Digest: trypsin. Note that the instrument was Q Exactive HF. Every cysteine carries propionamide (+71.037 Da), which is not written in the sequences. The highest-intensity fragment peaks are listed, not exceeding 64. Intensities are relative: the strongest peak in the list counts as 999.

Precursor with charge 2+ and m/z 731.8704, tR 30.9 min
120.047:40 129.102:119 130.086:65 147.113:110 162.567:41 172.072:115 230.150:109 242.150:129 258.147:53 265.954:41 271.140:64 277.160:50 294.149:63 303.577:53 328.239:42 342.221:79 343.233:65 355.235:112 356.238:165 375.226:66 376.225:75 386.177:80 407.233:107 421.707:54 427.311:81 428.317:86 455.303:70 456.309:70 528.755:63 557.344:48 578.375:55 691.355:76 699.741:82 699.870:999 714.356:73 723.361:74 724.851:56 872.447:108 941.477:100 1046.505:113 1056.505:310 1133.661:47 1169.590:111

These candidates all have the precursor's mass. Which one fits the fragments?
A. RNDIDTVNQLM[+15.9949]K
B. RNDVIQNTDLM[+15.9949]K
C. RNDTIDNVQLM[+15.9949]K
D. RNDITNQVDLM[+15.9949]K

D (RNDITNQVDLM[+15.9949]K). Match counts for b and y ions: 7 for A, 8 for B, 7 for C and 10 for D.

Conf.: secure, 99%
Annotation:
147.113	y1
294.149	y2
407.233	y3
386.177	b3
714.356	b6
421.707	b7 2+
941.477	b8
1056.505	b9
528.755	b9 2+
1169.590	b10
129.102	y1-H2O
130.086	y1-NH3
230.150	y2-CH4SO
343.233	y3-CH4SO
699.870	precursor-CH4SO 2+
723.361	precursor-NH3 2+